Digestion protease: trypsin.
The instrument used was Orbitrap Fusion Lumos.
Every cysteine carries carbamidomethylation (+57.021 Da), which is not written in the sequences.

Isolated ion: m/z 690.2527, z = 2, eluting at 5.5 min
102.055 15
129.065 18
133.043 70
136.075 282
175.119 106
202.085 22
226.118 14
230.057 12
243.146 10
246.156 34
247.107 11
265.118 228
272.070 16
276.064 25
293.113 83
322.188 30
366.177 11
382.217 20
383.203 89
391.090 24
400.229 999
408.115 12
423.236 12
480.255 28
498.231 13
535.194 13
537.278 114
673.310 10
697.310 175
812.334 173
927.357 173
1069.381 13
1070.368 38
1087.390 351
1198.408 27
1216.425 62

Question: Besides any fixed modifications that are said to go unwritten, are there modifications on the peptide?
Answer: None to report.

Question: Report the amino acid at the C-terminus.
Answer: Arginine, R.

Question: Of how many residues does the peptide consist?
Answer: Its length is 11 residues.

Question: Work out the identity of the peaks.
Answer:
y1: 175.12
y2: 322.19
y3: 423.24
y4: 480.26
y5: 537.28
y6: 697.31
y7: 812.33
y8: 927.36
y9: 1087.39
y10: 1216.43
b2: 293.11
y9-H2O: 1069.38
y9-NH3: 1070.37
y9-H2O^2: 535.19
y10-H2O: 1198.41
a2: 265.12
internal-CD: 276.06
internal-CDD: 391.09
imm E: 102.06
imm C(cam): 133.04
imm Y: 136.08

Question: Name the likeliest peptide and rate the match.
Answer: YECDDCGGTFR (prob. 99%)

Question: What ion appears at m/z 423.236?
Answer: Peak at m/z 423.236, assigned y3: the last 3 residues (TFR), charge 1+.